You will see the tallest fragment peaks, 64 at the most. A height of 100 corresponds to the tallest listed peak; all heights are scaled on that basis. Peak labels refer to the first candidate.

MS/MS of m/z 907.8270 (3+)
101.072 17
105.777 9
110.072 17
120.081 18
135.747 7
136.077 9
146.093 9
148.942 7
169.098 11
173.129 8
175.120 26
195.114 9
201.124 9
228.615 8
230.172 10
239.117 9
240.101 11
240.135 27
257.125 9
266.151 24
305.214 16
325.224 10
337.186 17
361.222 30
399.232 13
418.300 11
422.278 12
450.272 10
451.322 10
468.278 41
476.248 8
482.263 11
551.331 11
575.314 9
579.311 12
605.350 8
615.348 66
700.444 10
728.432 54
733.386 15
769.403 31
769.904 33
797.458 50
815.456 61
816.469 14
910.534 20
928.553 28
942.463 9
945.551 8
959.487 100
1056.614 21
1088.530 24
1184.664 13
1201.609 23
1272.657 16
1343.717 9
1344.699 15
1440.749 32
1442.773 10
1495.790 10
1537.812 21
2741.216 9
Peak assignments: 959.49 y(9)+; 615.35 b(2)+; 815.46 b(4)+; 728.43 b(3)+; 797.46 b(4)-H2O+; 468.28 b(1)+; 769.90 y(15)++ isotope; 1440.75 y(14)+; 769.40 y(15)++; 361.22 y(3)+; 928.55 b(5)+; 240.14 internal-PAA; 175.12 y(1)+; 1088.53 y(10)+; 266.15 internal-PPA; 1201.61 y(11)+; 1537.81 y(15)+; 1056.61 b(6)+; 910.53 b(5)-H2O+; 120.08 immonium F; 101.07 immonium Q; 337.19 internal-PPAA; 305.21 cleaved tag; 1272.66 y(12)+; 733.39 y(7)+; 1184.66 b(7)+; 169.10 internal-PA; 482.26 internal-PAALE; 700.44 a(3)+; 450.27 internal-PPAAL; 201.12 internal-IS; 257.13 internal-QQ; 195.11 internal-PP; 136.08 immonium Y; 942.46 y(9)-NH3+; 575.31 y(5)+; 173.13 internal-IS-CO; 476.25 y(4)+
What it could be:
1. [TMTpro]-YFISLQQPPAALEPESAVDVSR [confident, 99%]
Mods: a TMTpro tag on the N-terminus; Formula: C117[13C]7H194N28[15N]2O38; Calculated mass: 2720.4346 Da; Precursor error: +9.0 ppm; Matched intensity: 79%; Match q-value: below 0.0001; Protein's organism: Mus musculus; Observed mass: 2720.459 Da

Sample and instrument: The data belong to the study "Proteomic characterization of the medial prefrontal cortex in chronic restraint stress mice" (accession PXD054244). Origin (species): Mus musculus. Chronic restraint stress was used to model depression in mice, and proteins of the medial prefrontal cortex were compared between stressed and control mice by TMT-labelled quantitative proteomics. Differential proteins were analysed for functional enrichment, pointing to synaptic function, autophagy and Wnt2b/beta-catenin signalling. Conditions of this sample: material: medial prefrontal cortex. Enzymatic digestion was performed using trypsin. Instrument of acquisition: Orbitrap Fusion Lumos.